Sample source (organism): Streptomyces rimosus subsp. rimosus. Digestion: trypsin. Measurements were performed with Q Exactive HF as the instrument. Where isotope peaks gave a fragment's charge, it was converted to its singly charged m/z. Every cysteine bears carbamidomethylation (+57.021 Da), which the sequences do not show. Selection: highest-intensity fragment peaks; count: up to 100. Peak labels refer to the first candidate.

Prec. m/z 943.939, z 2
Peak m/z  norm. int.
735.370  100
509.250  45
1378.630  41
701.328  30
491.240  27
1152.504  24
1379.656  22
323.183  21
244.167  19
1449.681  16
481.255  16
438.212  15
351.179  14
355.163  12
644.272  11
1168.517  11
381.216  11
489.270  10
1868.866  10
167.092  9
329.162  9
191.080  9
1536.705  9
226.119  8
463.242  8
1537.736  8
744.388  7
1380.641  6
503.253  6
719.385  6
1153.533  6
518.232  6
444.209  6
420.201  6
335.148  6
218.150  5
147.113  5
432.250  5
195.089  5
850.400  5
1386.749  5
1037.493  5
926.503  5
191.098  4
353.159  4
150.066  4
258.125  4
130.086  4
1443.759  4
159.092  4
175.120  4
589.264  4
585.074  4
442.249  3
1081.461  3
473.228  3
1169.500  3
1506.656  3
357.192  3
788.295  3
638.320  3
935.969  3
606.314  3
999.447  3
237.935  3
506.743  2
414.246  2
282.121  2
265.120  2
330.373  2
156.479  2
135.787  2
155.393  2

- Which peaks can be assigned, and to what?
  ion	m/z
y1	147.113
y2	218.150
y3	381.216
y5	638.320
y6	735.370
y7	850.400
y9	1081.461
y10	1168.517
y12	1378.630
y13	1449.681
y14	1536.705
b4	351.179
b5	438.212
b6	509.250
b8	719.385
b11	1037.493
b12	1152.504
b15	1506.656
y1-NH3	130.086
b5-H2O	420.201
b6-H2O	491.240
a4	323.183
a6	481.255
internal GH-CO	167.092
internal GH	195.089
internal PQ	226.119
internal GHS	282.121
internal GHSA	353.159
internal PQE	355.163
internal PQEYA	589.264
internal PISCAD	644.272

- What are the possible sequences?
  GVGHSAPISCADPQEYAK - 99%

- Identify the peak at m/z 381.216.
  The ion y3 gives the peak at m/z 381.216; it corresponds to the last 3 residues (YAK), charge 1+.